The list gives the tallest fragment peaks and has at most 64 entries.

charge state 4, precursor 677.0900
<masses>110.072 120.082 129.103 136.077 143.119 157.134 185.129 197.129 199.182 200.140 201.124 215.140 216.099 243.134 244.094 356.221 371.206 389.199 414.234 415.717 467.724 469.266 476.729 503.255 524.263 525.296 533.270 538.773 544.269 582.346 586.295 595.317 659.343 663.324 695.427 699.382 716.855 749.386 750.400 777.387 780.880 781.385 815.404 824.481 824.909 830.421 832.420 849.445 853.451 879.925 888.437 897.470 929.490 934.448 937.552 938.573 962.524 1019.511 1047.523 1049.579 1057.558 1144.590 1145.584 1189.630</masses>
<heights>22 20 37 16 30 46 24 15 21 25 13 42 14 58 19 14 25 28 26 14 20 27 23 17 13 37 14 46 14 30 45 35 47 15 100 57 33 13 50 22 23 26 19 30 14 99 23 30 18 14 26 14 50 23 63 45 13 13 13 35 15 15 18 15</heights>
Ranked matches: {"GLKDPEHVEALQDQSQVMLSQHSK as its M+1 isotope": "70%", "GLKDPEHVEALQDQ[+0.9840]SQVMLSQHSK": "15%"}
Protein: Photoreceptor-specific nuclear receptor (NR2E3, Q9Y5X4)
Protein's organism: Homo sapiens
Precursor neutral mass: 2704.331 Da (M+1 peak)
Peak labels under the best match: 110.072 = imm H; 129.103 = y1-H2O; 143.119 = a2; 371.206 = y3; 389.199 = b7^2+; 414.234 = b4; 415.717 = y7^2+; 503.255 = b9^2+; 538.773 = b10^2+; 586.295 = y5; 595.317 = b11^2+; 659.343 = b12^2+; 699.382 = y6; 716.855 = b13^2+; 777.387 = b7; 780.880 = b14^2+; 781.385 = b14^2+ M+1; 815.404 = b15-H2O^2+; 830.421 = y7; 879.925 = b16-NH3^2+; 888.437 = b16^2+; 929.490 = y8; 1057.558 = y9; 1144.590 = y10; 1145.584 = y10 M+1; 1189.630 = b11

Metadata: In terms of species, the sample is from Homo sapiens. The proteins had been digested by trypsin. Tandem mass spectra were obtained by HCD.